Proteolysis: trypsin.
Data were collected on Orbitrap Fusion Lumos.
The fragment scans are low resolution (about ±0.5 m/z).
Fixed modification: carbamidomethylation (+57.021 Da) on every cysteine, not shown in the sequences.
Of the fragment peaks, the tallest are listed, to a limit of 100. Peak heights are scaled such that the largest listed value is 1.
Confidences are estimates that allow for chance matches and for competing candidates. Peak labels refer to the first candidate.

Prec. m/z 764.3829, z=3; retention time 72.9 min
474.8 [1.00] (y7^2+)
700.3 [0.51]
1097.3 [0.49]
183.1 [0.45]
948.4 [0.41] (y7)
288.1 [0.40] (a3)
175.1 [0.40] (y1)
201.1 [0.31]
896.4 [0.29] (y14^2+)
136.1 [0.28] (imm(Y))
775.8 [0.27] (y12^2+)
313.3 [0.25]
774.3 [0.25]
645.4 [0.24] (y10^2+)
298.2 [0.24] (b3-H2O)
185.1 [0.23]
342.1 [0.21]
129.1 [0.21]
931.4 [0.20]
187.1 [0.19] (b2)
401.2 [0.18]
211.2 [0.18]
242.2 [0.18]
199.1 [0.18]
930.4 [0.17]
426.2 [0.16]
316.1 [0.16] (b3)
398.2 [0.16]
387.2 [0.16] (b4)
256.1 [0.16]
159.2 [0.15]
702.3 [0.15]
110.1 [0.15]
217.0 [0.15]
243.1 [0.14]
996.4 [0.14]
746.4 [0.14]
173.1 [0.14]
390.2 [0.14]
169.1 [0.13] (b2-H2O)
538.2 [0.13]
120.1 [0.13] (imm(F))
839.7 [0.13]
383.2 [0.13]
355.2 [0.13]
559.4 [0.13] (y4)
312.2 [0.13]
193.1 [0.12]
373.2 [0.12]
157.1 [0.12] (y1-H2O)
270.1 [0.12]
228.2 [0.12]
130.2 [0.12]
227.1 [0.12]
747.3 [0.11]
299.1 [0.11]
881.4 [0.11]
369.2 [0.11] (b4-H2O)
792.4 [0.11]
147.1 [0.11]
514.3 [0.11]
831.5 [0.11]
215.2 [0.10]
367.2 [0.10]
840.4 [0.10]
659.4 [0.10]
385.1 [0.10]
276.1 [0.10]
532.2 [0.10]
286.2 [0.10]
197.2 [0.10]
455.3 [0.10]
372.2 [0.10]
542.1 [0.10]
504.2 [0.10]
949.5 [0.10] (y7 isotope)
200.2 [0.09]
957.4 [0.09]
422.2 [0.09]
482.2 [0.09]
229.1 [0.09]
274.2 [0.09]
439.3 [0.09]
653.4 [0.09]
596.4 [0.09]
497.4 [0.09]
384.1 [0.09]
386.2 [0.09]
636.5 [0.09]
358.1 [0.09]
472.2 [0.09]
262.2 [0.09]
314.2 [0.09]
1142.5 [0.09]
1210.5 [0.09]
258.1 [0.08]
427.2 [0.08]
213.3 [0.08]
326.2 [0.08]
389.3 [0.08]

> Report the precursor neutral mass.
From (m/z − 1.00728) × 3 we get 2290.127 Da.

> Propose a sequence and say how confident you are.
VSEALLQFNPEDPYEIRDR (99%)

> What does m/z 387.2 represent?
The signal at m/z 387.2 corresponds to b4, namely the first 4 residues (VSEA), charge 1+.

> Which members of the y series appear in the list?
y1, y4, y7, y10, y12 and y14.

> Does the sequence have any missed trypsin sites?
1 missed: after R17.